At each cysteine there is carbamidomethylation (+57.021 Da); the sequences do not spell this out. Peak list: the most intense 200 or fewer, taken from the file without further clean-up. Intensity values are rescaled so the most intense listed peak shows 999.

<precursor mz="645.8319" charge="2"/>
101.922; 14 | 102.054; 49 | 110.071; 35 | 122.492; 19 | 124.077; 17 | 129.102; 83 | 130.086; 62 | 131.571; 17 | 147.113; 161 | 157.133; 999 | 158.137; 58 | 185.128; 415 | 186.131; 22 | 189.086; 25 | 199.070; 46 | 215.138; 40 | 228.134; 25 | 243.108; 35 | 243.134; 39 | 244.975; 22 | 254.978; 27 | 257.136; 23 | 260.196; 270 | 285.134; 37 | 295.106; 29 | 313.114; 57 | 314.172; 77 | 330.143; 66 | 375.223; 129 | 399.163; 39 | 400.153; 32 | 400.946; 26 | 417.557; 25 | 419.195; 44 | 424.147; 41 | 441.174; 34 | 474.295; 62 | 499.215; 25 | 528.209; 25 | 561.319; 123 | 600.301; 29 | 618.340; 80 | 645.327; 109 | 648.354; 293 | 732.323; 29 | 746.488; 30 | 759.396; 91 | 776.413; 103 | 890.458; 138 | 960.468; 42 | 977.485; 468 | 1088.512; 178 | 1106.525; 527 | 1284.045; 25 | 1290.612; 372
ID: AIESNQSSVDLK (confidence 99%)
Modifications: none
Formula: C53H91N15O22
Precursor mass error: +2.3 ppm
Backbone bonds with an ion: 10 of 11
Precursor neutral mass: 1289.649 Da
Order taken from the database: A1-I2
Explained peaks:
imm. E: 102.05
y1-18: 129.10
y1-17: 130.09
y1: 147.11
a2: 157.13
a2 isotope: 158.14
b2: 185.13
b2 isotope: 186.13
internal IE-28: 215.14
internal NQ: 243.11
internal IE: 243.13
y2: 260.20
b3: 314.17
y3: 375.22
y4: 474.30
y5: 561.32
y6: 648.35
y7-17: 759.40
y7: 776.41
y8: 890.46
y9-17: 960.47
y9: 977.49
y10-18: 1088.51
y10: 1106.53

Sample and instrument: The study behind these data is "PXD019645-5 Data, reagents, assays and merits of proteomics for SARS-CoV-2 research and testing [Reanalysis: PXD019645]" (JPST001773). Peptides were produced with trypsin as the protease. The peptides were measured on Orbitrap Fusion Lumos.